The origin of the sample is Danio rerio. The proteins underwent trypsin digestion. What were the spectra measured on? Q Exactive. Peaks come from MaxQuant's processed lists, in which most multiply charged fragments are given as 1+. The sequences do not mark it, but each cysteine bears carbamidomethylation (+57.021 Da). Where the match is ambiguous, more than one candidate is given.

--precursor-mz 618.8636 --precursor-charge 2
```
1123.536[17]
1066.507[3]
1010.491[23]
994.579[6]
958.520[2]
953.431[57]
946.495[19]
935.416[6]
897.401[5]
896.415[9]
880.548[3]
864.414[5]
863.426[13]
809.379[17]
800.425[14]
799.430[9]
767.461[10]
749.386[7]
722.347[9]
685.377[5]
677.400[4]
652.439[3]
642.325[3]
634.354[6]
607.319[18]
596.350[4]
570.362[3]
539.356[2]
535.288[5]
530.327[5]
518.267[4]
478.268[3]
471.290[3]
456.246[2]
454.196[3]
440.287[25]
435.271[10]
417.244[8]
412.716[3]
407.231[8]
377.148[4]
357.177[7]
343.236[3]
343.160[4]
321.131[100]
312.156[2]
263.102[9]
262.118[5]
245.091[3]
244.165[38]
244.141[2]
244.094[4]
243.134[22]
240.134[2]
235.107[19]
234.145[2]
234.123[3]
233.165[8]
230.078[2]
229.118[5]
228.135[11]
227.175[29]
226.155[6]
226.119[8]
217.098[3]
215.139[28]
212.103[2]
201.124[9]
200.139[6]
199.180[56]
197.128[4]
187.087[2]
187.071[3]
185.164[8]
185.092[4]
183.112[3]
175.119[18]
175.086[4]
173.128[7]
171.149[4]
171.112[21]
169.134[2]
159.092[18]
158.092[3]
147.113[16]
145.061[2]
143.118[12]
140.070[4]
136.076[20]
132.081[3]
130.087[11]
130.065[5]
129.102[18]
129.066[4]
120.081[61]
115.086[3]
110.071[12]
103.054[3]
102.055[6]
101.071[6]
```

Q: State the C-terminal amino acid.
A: It is lysine (K).

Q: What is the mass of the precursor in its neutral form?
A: M = (m/z − 1.00728) × 2 = 1235.713 Da.

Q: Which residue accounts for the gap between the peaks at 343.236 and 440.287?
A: A gap of 97.051 fits proline (P), residue mass 97.053.

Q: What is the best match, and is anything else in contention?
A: IENLDLVPVPK (confidence 0.99)

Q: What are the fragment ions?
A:
244.165: y2
215.139: a2
440.287: y4
243.134: b2
129.102: y1-H2O
147.113: y1
130.087: y1-NH3
767.461: y7
357.177: b3
226.155: y2-H2O
102.055: imm. E
343.236: y3
880.548: y8
652.439: y6
539.356: y5

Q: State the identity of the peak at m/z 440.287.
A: The ion y4 gives the peak at m/z 440.287; it corresponds to the last 4 residues (PVPK), charge 1+.

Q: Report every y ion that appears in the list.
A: y1, y2, y3, y4, y5, y6, y7 and y8.

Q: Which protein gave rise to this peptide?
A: Gelsolin (gsnb, F1QQQ5), residues 21 to 31.